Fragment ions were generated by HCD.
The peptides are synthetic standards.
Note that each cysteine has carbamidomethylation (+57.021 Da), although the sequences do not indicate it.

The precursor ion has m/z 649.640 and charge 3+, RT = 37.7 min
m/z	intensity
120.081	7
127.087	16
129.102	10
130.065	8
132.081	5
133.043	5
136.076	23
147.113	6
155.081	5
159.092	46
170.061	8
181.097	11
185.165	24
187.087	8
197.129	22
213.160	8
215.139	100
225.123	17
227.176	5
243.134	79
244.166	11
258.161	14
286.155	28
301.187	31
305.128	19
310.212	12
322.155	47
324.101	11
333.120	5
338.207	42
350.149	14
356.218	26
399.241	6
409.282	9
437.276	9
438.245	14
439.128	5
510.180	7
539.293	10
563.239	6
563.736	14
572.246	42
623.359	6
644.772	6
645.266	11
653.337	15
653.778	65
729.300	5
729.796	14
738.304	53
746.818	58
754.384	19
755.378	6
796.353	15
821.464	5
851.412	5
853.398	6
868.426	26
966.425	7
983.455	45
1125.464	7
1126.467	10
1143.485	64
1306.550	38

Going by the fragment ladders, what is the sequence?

Charge 3+ and m/z 649.640 put the neutral mass of the precursor at 1945.898 Da.

Take water plus a proton (19.018) as the start and read the y series from the C-terminus:
y1 147.113: +128.095 = K
y2 244.166: +97.053 = P
y3 301.187: +57.021 = G
y4 438.245: +137.058 = H
y5 539.293: +101.048 = T
y6 653.337: +114.044 = N
y7 754.384: +101.047 = T
y8 868.426: +114.042 = N
y9 983.455: +115.029 = D
y10 1143.485: +160.030 = C(+57.02)
y11 1306.550: +163.065 = Y
From the end of the y ladder to the whole peptide (MH+): 640.36 = an unread stretch

Reading from the N-terminal end, the b series starts at a proton (1.007):
b2 243.134: +242.127 = maybe E + L/I, or K + N; order not shown
b3 356.218: +113.084 = L/I

From b 356.218, y 1306.550 and the neutral mass: 285.14 = maybe E + R, or V + W; order not shown

From these steps alone: <242.127>L<285.14>YCDNTNTHGPK. Any L could be I.

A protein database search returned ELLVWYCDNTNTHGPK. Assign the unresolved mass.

The gap of 242.127 is EL, calculated 242.127.
The gap of 285.14 is VW, calculated 285.148.
Its calculated mass is 1945.899 Da, and the precursor gives 1945.898.

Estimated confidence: confident, 99%
Fragment ions:
int GP-28 127.087
y1-18 129.102
immonium C(cam) 133.043
immonium Y 136.076
y1 147.113
int GP 155.081
immonium W 159.092
int LV-28 185.165
int LV 213.160
a2 215.139
b2-18 225.123
int LL 227.176
b2 243.134
y2 244.166
int VW-28 258.161
int VW 286.155
y3 301.187
int WY-28 322.155
int YC 324.101
b3-18 338.207
int WY 350.149
b3 356.218
int LVW 399.241
b4-18 437.276
y4 438.245
int YCD 439.128
int WYC 510.180
y5 539.293
y10-18^2 563.239
y10-17^2 563.736
y10^2 572.246
b5-18 623.359
y11-18^2 644.772
y11-17^2 645.266
y6 653.337
y11^2 653.778
y12-17^2 738.304
y12^2 746.818
y7 754.384
y13^2 796.353
y8 868.426
y9-17 966.425
y9 983.455
y10-17 1126.467
y10 1143.485
y11 1306.550